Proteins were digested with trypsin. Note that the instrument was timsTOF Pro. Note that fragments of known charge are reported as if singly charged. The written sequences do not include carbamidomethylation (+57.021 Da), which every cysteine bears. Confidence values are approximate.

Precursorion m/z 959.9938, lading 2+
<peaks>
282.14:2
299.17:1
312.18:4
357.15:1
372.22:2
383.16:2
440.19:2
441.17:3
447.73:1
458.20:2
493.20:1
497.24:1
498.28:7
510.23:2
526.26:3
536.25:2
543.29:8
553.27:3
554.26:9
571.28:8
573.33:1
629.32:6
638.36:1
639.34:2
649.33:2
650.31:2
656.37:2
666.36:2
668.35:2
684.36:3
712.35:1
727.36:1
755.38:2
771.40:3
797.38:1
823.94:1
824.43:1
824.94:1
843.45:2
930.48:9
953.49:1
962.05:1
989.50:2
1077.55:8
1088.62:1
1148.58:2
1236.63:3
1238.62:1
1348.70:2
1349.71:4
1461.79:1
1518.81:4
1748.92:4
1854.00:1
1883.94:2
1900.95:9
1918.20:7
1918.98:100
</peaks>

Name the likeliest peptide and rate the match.
* GNTQGIISAFSTIMSVHR	very high, 99%

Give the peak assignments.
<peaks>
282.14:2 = ?
299.17:1 = int(QGI)
312.18:4 = y2
357.15:1 = ?
372.22:2 = ?
383.16:2 = b4-H2O
440.19:2 = b5-H2O
441.17:3 = b5-NH3
447.73:1 = ?
458.20:2 = b5
493.20:1 = ?
497.24:1 = ?
498.28:7 = y4
510.23:2 = ?
526.26:3 = ?
536.25:2 = ?
543.29:8 = a6
553.27:3 = b6-H2O
554.26:9 = b6-NH3
571.28:8 = b6
573.33:1 = ?
629.32:6 = y5
638.36:1 = ?
639.34:2 = ?
649.33:2 = ?
650.31:2 = ?
656.37:2 = a7
666.36:2 = b7-H2O
668.35:2 = ?
684.36:3 = b7
712.35:1 = ?
727.36:1 = ?
755.38:2 = ?
771.40:3 = b8
797.38:1 = ?
823.94:1 = y15++
824.43:1 = b9-H2O
824.94:1 = ?
843.45:2 = y7
930.48:9 = y8
953.49:1 = ?
962.05:1 = ?
989.50:2 = b10
1077.55:8 = y9
1088.62:1 = ?
1148.58:2 = y10
1236.63:3 = ?
1238.62:1 = ?
1348.70:2 = y12
1349.71:4 = ?
1461.79:1 = y13
1518.81:4 = y14
1748.92:4 = ?
1854.00:1 = ?
1883.94:2 = ?
1900.95:9 = ?
1918.20:7 = ?
1918.98:100 = parent
</peaks>

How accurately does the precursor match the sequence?
Computed m/z 959.9938, giving 0.0 ppm error.